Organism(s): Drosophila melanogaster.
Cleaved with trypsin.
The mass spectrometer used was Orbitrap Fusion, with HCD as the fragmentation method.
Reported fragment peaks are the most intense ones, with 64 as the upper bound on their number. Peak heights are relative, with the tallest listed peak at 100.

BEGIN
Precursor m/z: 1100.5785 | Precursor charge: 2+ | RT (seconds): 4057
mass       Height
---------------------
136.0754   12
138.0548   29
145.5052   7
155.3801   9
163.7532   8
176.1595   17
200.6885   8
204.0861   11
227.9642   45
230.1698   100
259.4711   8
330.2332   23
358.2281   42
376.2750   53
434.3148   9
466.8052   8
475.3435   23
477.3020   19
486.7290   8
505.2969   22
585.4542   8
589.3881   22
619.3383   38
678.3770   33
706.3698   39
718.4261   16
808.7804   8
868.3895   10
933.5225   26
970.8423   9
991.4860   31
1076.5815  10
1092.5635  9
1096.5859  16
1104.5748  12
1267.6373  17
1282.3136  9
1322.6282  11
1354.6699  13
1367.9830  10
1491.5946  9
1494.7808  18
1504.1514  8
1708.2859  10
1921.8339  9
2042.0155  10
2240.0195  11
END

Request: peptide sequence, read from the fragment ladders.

The precursor ion at m/z 1100.5785 carries charge 2+, so its neutral mass is 2199.142 Da.

y-ion ladder, read starting at the C-terminus, from H2O plus a proton (19.018):
y1 376.2750: +357.2572 = K(+229.16)
y2 475.3435: +99.0685 = V
y3 589.3881: +114.0446 = N
y4 718.4261: +129.0380 = E
y6 933.5225: +215.0964 = perhaps N + T, or Q + S (order unknown)
y7 1096.5859: +163.0634 = Y
y? 1494.7808: +398.1949 = a stretch of undetermined residues
How far from the last y ion to MH+? 705.37 = a stretch of undetermined residues

b series, N-terminal residue first, counted from a proton (1.007):
b1 358.2281: +357.2208 = Q with the terminal +229.16
b2 505.2969: +147.0688 = F
b3 619.3383: +114.0414 = N
b4 706.3698: +87.0315 = S
b? 991.4860: +285.1162 = a stretch of undetermined residues
b? 1104.5748: +113.0888 = L/I
b? 1267.6373: +163.0625 = Y
b? 1354.6699: +87.0326 = S

b 1354.6699 plus y 718.4261 differs from the neutral mass plus two protons by 128.06 = Q

Together the steps give (tmt)-QFNS{285.1162}LYSQENVK(tmt), with each open stretch written as its mass. I and L are not distinguished.

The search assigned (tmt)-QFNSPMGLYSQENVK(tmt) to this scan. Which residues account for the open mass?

285.1162 Da is PMG, whose residues add up to 285.115.
Total: 2199.140 Da calculated, 2199.142 Da from the precursor.

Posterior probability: 99%
Marked peaks: 230.1698 intact tag, 376.2750 y1, 358.2281 b1, 706.3698 b4, 619.3383 b3, 678.3770 a4, 991.4860 b7, 933.5225 y6, 330.2332 a1, 475.3435 y2, 589.3881 y3, 505.2969 b2, 477.3020 a2, 1494.7808 y11, 1267.6373 b9, 718.4261 y4, 1096.5859 y7, 1354.6699 b10, 1104.5748 b8, 136.0754 imm(Y), 1076.5815 a8